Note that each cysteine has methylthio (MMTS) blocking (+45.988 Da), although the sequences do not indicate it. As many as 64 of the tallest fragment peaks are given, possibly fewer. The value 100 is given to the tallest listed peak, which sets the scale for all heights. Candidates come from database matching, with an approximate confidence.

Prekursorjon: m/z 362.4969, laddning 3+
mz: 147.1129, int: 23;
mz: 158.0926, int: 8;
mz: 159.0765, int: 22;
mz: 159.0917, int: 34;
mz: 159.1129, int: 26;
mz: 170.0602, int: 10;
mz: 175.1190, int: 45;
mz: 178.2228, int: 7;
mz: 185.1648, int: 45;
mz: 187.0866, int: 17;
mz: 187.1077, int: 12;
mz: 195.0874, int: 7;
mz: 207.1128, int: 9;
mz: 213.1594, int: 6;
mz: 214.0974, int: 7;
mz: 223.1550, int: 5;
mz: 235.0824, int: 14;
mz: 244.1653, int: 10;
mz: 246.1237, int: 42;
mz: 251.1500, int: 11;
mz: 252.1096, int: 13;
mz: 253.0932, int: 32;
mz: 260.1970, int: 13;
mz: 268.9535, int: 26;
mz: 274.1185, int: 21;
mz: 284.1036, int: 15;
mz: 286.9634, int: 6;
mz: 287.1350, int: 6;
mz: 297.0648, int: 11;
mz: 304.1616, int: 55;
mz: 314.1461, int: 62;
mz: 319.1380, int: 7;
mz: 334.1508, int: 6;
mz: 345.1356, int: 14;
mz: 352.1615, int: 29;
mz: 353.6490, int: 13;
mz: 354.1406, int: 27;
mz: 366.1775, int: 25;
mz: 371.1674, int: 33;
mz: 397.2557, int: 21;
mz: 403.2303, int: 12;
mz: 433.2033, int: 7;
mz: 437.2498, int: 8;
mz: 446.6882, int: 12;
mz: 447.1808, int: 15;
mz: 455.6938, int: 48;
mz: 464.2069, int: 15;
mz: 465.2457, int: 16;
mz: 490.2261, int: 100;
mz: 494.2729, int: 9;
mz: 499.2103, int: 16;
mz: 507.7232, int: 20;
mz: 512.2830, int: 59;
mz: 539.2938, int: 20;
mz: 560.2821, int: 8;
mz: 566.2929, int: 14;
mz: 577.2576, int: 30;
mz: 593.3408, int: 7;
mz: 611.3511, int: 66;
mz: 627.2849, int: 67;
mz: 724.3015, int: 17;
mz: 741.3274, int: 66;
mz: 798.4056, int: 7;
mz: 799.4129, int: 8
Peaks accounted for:
y1-NH3: 158.09
b2: 159.08
imm(W): 159.09
y1: 175.12
HG internal: 195.09
SW-CO internal: 246.12
NH internal: 252.11
SW internal: 274.12
y2-NH3: 287.14
y2: 304.16
y5²⁺: 314.15
y6²⁺: 371.17
y3: 433.20
b8-H2O²⁺: 447.18
y7-NH3²⁺: 455.69
y7²⁺: 464.21
y4: 490.23
y8-NH3²⁺: 499.21
y8²⁺: 507.72
y5: 627.28
y6-NH3: 724.30
y6: 741.33
Suggested sequence: ASWNHGEER (99%)
Chemical formula: C45H64N16O16 | Theoretical neutral mass: 1084.4686 Da | Precursor mass error: +0.2 ppm | Bond coverage: 8 of 8 | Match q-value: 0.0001 | Protein: YLP motif-containing protein 1 (Ylpm1, D3YWX2) | Residues: 1186-1194 | Organism: Mus musculus | Measured neutral mass: 1084.469 Da

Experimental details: Sample source (organism): Mus musculus. Sample details: strain: TSGFP trophoblast stem cell line; material: trophoblast stem cells; genotype: Tbl1x-3xFlag overexpression; treatment: PD0325901; dose: 3 µM; extract: anti-FLAG co-immunoprecipitation of nuclear extract, on-bead digest; method: Orbitrap Fusion Lumos. The peptides come from proteins digested with trypsin. Fragmentation = HCD.